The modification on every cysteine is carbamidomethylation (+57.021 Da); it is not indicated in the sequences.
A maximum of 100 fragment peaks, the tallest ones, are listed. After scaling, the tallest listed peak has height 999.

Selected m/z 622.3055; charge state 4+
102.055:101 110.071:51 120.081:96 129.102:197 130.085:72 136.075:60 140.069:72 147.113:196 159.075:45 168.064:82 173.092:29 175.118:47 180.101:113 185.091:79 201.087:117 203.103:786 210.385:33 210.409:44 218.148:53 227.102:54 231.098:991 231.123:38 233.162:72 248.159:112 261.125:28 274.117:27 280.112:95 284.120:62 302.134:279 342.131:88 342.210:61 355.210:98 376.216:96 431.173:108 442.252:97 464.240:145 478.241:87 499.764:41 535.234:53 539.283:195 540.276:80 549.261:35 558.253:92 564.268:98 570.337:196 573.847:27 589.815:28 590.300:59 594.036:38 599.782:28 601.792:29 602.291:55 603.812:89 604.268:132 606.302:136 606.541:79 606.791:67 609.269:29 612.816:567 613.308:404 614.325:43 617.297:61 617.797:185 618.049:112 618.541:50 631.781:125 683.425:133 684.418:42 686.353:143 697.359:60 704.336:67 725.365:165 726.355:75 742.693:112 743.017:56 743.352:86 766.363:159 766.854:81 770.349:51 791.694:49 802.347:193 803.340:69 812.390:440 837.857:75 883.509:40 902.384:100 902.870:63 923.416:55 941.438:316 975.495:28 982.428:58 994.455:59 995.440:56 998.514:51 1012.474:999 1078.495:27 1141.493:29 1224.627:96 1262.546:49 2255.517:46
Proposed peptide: IM(+15.99)DHKNSLCFPEDAEISKHAK (high, 90%)
Modified residues: oxidation on M2
Error: +8.0 ppm
Explained intensity: 34%
Backbone bonds with an ion: 14 of 20
Protein's organism: Homo sapiens
Fragment assignments:
147.113 → y1
218.148 → y2
355.210 → y3
570.337 → y5
683.425 → y6
342.210 → y6^2
883.509 → y8
442.252 → y8^2
998.514 → y9
499.764 → y9^2
1224.627 → y11
612.816 → y11^2
686.353 → y12^2
766.363 → y13^2
704.336 → y18^3
742.693 → y19^3
791.694 → y20^3
261.125 → b2
478.241 → b8^2
558.253 → b9^2
1262.546 → b10
631.781 → b10^2
802.347 → b13^2
535.234 → b13^3
837.857 → b14^2
902.384 → b15^2
129.102 → y1-H2O
130.085 → y1-NH3
603.812 → y11-H2O^2
606.302 → parent-CH4SO^4
617.797 → parent-H2O^4
618.049 → parent-NH3^4
342.131 → internal-PED
102.055 → imm(E)
110.071 → imm(H)
120.081 → imm(F)

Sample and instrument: The sample was obtained from Homo sapiens. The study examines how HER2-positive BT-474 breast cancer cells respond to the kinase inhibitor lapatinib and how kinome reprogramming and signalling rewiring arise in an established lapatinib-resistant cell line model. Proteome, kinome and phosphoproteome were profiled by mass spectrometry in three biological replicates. Recorded for this sample: material: cultured breast cancer cells. The digest was prepared with trypsin. Fragmentation = HCD.